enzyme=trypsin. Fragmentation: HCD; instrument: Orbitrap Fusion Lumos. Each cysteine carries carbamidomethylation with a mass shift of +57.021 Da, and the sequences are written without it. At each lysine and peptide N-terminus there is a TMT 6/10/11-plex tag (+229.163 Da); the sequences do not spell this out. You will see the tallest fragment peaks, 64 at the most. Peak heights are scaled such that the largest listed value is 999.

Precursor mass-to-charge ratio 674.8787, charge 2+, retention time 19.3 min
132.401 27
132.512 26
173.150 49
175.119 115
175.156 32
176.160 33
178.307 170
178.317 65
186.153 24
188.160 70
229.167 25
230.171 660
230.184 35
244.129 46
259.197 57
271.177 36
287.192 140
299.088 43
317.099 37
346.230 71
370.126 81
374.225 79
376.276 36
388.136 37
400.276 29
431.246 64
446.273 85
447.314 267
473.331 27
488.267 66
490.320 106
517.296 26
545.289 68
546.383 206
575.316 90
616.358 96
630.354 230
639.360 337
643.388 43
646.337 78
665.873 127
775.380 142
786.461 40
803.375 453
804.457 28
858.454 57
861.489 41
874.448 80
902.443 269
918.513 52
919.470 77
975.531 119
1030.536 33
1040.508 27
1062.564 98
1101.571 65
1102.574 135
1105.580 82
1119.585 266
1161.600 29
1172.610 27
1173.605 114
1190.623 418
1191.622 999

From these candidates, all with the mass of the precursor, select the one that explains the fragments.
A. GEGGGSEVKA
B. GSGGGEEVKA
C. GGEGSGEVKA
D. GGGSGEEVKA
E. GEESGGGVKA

B

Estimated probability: 0.99
Peak identities: 230.171 -> intact tag; 803.375 -> b7; 902.443 -> b8; 447.314 -> y2; 630.354 -> b9++; 546.383 -> y3; 775.380 -> a7; 287.192 -> b1; 665.873 -> precursor-H2O++; 975.531 -> y8; 1062.564 -> y9; 874.448 -> a8; 374.225 -> b2; 346.230 -> a2; 545.289 -> b5; 488.267 -> b4; 431.246 -> b3; 259.197 -> a1; 918.513 -> y7; 861.489 -> y6; 786.461 -> y5-H2O; 517.296 -> a5